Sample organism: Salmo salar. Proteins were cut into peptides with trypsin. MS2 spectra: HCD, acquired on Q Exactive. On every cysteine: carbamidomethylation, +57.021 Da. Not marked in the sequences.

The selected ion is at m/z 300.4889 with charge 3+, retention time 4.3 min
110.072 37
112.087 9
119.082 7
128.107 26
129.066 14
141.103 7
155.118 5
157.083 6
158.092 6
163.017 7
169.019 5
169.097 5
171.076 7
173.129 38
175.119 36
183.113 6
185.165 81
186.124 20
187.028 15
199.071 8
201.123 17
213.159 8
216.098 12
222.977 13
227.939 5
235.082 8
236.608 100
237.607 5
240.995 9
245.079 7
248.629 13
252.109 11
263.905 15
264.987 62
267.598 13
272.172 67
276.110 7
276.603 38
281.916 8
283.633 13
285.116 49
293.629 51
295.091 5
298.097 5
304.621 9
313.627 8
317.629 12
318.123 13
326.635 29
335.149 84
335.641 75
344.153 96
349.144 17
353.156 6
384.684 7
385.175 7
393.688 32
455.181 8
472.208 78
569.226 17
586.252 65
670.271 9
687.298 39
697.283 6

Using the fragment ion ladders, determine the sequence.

The precursor at m/z 300.4889, charge 3+, has a neutral mass of 898.445 Da.

From a start of water plus a proton (19.018), the y ions read from the C-terminal end:
y1 175.119: +156.101 = R
y2 335.149: +160.030 = C(+57.02)
y3 472.208: +137.059 = H
y4 586.252: +114.044 = N
y5 687.298: +101.046 = T
MH+ minus the last y ion: 212.15 = a gap consistent with L/I + V

From these steps alone: [gap 212.15]TNHCR.

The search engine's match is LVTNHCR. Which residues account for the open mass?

212.15 = LV (calculated 212.152)
Peptide mass: 898.444 Da (calculated).

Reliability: 99%
Fragment assignments: 175.119 is y1, 335.149 is y2, 472.208 is y3, 236.608 is y3++, 586.252 is y4, 293.629 is y4++, 687.298 is y5, 344.153 is y5++, 393.688 is y6++, 213.159 is b2, 158.092 is y1-NH3, 318.123 is y2-NH3, 455.181 is y3-NH3, 569.226 is y4-NH3, 285.116 is y4-NH3++, 670.271 is y5-NH3, 335.641 is y5-NH3++, 384.684 is y6-H2O++, 385.175 is y6-NH3++, 185.165 is a2, 173.129 is int(VT-CO), 183.113 is int(VT-H2O), 201.123 is int(VT), 216.098 is int(TN), 252.109 is int(NH), 298.097 is int(HC), 353.156 is int(TNH), 110.072 is Imm-H, 112.087 is Imm-R-NH3